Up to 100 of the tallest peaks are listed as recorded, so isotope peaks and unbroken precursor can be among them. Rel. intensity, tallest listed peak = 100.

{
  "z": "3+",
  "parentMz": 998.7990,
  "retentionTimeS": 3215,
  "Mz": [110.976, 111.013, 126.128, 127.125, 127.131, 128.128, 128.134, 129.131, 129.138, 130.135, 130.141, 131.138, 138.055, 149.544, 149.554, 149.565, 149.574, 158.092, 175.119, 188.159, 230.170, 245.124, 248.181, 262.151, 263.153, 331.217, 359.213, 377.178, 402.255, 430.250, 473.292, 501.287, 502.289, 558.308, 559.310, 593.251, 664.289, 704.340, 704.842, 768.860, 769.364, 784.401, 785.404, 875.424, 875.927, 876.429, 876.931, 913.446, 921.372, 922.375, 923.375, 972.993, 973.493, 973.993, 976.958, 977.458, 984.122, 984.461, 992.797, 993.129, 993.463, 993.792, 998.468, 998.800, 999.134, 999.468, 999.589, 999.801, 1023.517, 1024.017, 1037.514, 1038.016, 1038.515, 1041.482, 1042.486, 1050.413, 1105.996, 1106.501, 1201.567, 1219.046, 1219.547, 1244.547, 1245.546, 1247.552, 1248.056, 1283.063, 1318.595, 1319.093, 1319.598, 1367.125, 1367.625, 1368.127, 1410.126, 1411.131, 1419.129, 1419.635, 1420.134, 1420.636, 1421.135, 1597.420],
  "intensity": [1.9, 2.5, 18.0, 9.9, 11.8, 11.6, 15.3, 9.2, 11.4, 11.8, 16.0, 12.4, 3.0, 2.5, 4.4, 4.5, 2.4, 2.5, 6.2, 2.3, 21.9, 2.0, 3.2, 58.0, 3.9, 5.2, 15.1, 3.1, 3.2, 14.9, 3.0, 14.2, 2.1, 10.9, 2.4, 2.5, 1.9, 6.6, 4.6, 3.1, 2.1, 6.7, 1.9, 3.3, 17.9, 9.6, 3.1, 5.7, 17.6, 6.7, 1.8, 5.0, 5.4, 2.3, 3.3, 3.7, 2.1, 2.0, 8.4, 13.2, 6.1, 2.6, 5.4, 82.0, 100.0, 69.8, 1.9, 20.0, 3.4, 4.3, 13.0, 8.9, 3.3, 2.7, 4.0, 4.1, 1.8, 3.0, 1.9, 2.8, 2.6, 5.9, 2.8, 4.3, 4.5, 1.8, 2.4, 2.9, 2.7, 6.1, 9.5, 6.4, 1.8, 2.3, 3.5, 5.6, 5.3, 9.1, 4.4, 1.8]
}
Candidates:
1) (+229.16)-EAAGPEEESDTLEK(+229.16)EPC(+57.02)ASEDSR (confidence 99%)
Formula: C116[13C]8H198N30[15N]2O51S
Calculated mass: 2993.3813 Da
Share of listed intensity explained: 90%
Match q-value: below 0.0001
Observed mass: 2993.375 Da
Fragment ions: 126.128 -> reporter, 127.125 -> reporter, 127.131 -> reporter, 128.128 -> reporter, 128.134 -> reporter, 129.131 -> reporter, 129.138 -> reporter, 130.135 -> reporter, 130.141 -> reporter, 131.138 -> reporter, 158.092 -> y1-NH3, 175.119 -> y1, 230.170 -> cleaved tag, 245.124 -> y2-NH3, 262.151 -> y2, 263.153 -> y2+i, 331.217 -> a1, 359.213 -> b1, 377.178 -> y3, 402.255 -> a2, 430.250 -> b2, 473.292 -> a3, 501.287 -> b3, 502.289 -> b3+i, 558.308 -> b4, 559.310 -> b4+i, 593.251 -> y5, 664.289 -> y6, 704.340 -> y10(2+), 704.842 -> y10(2+)+i, 768.860 -> y11(2+), 769.364 -> y11(2+)+i, 784.401 -> b6, 785.404 -> b6+i, 875.927 -> y13(2+), 876.429 -> y13(2+)+i, 876.931 -> y13(2+)+2i, 913.446 -> b7, 921.372 -> y8, 922.375 -> y8+i, 923.375 -> y8+2i, 972.993 -> b14(2+), 973.493 -> b14(2+)+i, 973.993 -> b14(2+)+2i, 976.958 -> y15(2+), 977.458 -> y15(2+)+i, 992.797 -> precursor-H2O(3+), 993.129 -> precursor-H2O(3+)+i, 993.463 -> precursor-H2O(3+)+2i, 993.792 -> precursor-H2O(3+)+3i, 998.800 -> precursor(3+), 999.134 -> precursor(3+)+i, 999.468 -> precursor(3+)+2i, 999.801 -> precursor(3+)+3i, 1037.514 -> b15(2+), 1038.016 -> b15(2+)+i, 1038.515 -> b15(2+)+2i, 1041.482 -> y16(2+), 1042.486 -> b8, 1050.413 -> y9, 1105.996 -> y17(2+), 1106.501 -> y17(2+)+i, 1201.567 -> b18(2+), 1219.046 -> y19(2+), 1219.547 -> y19(2+)+i, 1244.547 -> b10, 1245.546 -> b10+i, 1247.552 -> y20(2+), 1248.056 -> y20(2+)+i, 1318.595 -> y22(2+), 1319.093 -> y22(2+)+i, 1319.598 -> y22(2+)+2i, 1367.125 -> b21(2+), 1367.625 -> b21(2+)+i, 1368.127 -> b21(2+)+2i

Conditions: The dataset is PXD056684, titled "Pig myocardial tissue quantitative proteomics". The sample under study is from Sus scrofa domesticus. The study asks how low cumulative doses of doxorubicin affect the myocardium of pigs with pre-existing left ventricular pressure overload from aortic banding. Sixteen pigs were split into control, doxorubicin, banding and banding plus doxorubicin groups, and the heart tissue was analysed by TMT10plex quantitative proteomics, with groups mixed within each multiplex run. Experimental condition: strain: Large White; material: myocardial tissue. Digestion enzyme: trypsin. Precursors were fragmented using HCD; instrument: Orbitrap Fusion.